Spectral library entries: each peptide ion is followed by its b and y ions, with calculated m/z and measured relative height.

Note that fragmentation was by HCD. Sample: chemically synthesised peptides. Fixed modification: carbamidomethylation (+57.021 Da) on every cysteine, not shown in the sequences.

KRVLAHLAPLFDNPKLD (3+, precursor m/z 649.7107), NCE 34
134.0448,10.8 <y1>;
247.1288,10.4 <y2>;
285.2033,2.2 <b2>;
353.2296,100.0 <b6^2>;
375.2238,6.7 <y3>;
409.7716,69.6 <b7^2>;
445.2902,71.3 <b8^2>;
472.2766,26.3 <y4>;
493.8165,12.4 <b9^2>;
497.3558,1.9 <b4>;
529.7795,17.1 <y9^2>;
550.3586,14.7 <b10^2>;
568.3929,10.4 <b5>;
586.3195,9.6 <y5>;
623.8928,7.5 <b11^2>;
681.4062,17.9 <b12^2>;
701.3464,6.3 <y6>;
705.4518,27.7 <b6>;
738.4277,20.2 <b13^2>;
818.5359,12.9 <b7>;
848.4149,15.9 <y7>;
889.5731,35.4 <b8>;
961.4989,4.8 <y8>;
1058.5516,26.8 <y9>;
1129.5887,4.7 <y10>

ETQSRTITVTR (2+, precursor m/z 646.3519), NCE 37
175.1190,100.0 <y1>;
231.0975,5.2 <b2>;
276.1666,19.6 <y2>;
375.2350,13.2 <y3>;
467.2774,10.6 <y8^2>;
476.2827,36.2 <y4>;
531.3067,6.2 <y9^2>;
581.8306,55.8 <y10^2>;
589.3668,28.3 <y5>;
690.4145,53.8 <y6>;
703.3369,9.5 <b6>;
816.4210,12.0 <b7>;
1016.5371,23.3 <b9>;
1117.5848,20.1 <b10>

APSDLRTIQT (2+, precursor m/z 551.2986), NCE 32
120.0655,15.4 <y1>;
169.0972,24.0 <b2>;
248.1241,10.8 <y2>;
256.1292,4.3 <b3>;
371.1561,5.0 <b4>;
371.1981,2.2 <b7^2>;
427.7402,3.9 <b8^2>;
462.2558,0.7 <y4>;
491.7694,9.1 <b9^2>;
515.7800,59.1 <y9^2>;
618.3569,11.7 <y5>;
640.3413,4.5 <b6>;
731.4410,39.8 <y6>;
741.3890,10.0 <b7>;
846.4680,27.6 <y7>;
854.4730,29.2 <b8>;
933.5000,100.0 <y8>;
982.5316,8.7 <b9>;
1030.5527,13.5 <y9>

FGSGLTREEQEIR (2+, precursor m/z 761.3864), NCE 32
175.1190,50.1 <y1>;
205.0972,10.8 <b2>;
288.2030,100.0 <y2>;
349.1506,4.5 <b4>;
417.2456,3.2 <y3>;
462.2347,3.4 <b5>;
530.7727,3.2 <y8^2>;
545.3042,16.0 <y4>;
617.7886,6.5 <b11^2>;
659.3415,4.0 <y11^2>;
674.3468,13.9 <y5>;
687.8522,3.3 <y12^2>;
719.3835,10.8 <b7>;
803.3893,17.6 <y6>;
848.4261,5.7 <b8>;
977.4687,20.8 <b9>;
1105.5272,9.3 <b10>;
1234.5698,87.1 <b11>;
1347.6539,17.4 <b12>

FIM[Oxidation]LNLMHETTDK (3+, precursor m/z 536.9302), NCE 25
147.1128,2.3 <y1>;
261.1598,12.0 <b2>;
262.1397,1.0 <y2>;
363.1874,0.5 <y3>;
365.6719,2.4 <y6^2>;
408.1952,5.2 <b3>;
431.1922,0.8 <y7^2>;
464.2351,1.8 <y4>;
487.7342,1.5 <y8^2>;
508.7564,0.8 <b8^2>;
521.2792,0.4 <b4>;
544.7557,7.1 <y9^2>;
573.2777,0.4 <b9^2>;
593.2777,2.6 <y5>;
601.2977,19.7 <y10^2>;
635.3221,1.0 <b5>;
674.8154,100.0 <y11^2>;
730.3366,4.9 <y6>;
731.3574,14.0 <y12^2>;
748.4062,1.3 <b6>;
861.3771,3.4 <y7>;
974.4612,1.8 <y8>;
1088.5040,3.1 <y9>;
1201.5881,1.0 <y10>

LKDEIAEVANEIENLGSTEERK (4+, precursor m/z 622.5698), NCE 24
147.1128,0.6 <y1>;
152.1106,0.3 <y2^2>;
242.1863,2.5 <b2>;
300.1736,0.4 <b5^2>;
303.2139,1.9 <y2>;
331.6770,0.3 <y5^2>;
335.6921,1.8 <b6^2>;
357.2133,0.4 <b3>;
375.1931,0.4 <y6^2>;
388.1948,0.3 <y10^3>;
400.2134,9.4 <b7^2>;
403.7038,2.1 <y7^2>;
425.8895,1.6 <y11^3>;
432.2565,1.3 <y3>;
449.7477,12.1 <b8^2>;
460.2458,1.2 <y8^2>;
468.9037,0.3 <y12^3>;
485.2662,4.0 <b9^2>;
486.2558,3.9 <b4>;
506.9180,7.2 <y13^3>;
517.2673,7.3 <y9^2>;
530.5970,5.1 <y14^3>;
542.2877,3.1 <b10^2>;
561.2991,0.6 <y4>;
563.6198,5.2 <y15^3>;
581.7886,41.1 <y10^2>;
599.3399,11.0 <b5>;
606.6340,0.7 <y16^3>;
606.8090,7.2 <b11^2>;
630.3130,1.7 <y17^3>;
638.3306,54.9 <y11^2>;
662.3468,1.3 <y5>;
663.3510,0.8 <b12^2>;
668.0078,0.4 <y18^3>;
670.3770,10.4 <b6>;
702.8519,31.6 <y12^2>;
749.3643,1.7 <y20^3>;
749.3788,1.7 <y6>;
759.8734,100.0 <y13^2>;
781.0554,0.9 <b21^3>;
792.0626,1.1 <y21^3>;
795.3919,72.9 <y14^2>;
799.4196,45.8 <b7>;
806.4003,6.4 <y7>;
841.4358,0.6 <b15^2>;
844.9261,19.1 <y15^2>;
898.4880,21.8 <b8>;
909.4474,7.7 <y16^2>;
919.4843,1.1 <y8>;
944.9660,2.2 <y17^2>;
969.5251,7.8 <b9>;
1033.5272,1.8 <y9>;
1083.5681,1.5 <b10>;
1162.5698,1.6 <y10>;
1212.6107,2.0 <b11>;
1275.6539,0.3 <y11>

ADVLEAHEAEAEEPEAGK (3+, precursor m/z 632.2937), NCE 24
147.1128,6.6 <y1>;
187.0713,19.1 <b2>;
204.1343,4.7 <y2>;
251.1370,4.7 <y5^2>;
275.1714,8.2 <y3>;
286.1397,36.1 <b3>;
380.1796,2.5 <y7^2>;
399.2238,5.2 <b4>;
415.6982,5.1 <y8^2>;
468.7247,4.8 <b9^2>;
480.2195,2.6 <y9^2>;
501.2667,43.6 <y5>;
528.2664,2.9 <b5>;
533.2460,12.2 <b10^2>;
568.7646,6.5 <b11^2>;
630.3093,19.7 <y6>;
648.7888,7.5 <y12^2>;
684.3073,17.1 <y13^2>;
748.8286,44.8 <y14^2>;
759.3519,21.3 <y7>;
805.3707,100.0 <y15^2>;
830.3890,21.5 <y8>;
854.9048,52.4 <y16^2>;
865.4050,2.6 <b8>;
912.4183,14.7 <y17^2>;
936.4421,9.3 <b9>;
959.4316,8.5 <y9>;
1030.4688,4.8 <y10>;
1065.4847,13.9 <b10>;
1136.5219,9.6 <b11>;
1159.5114,3.6 <y11>;
1265.5645,3.6 <b12>;
1394.6071,2.2 <b13>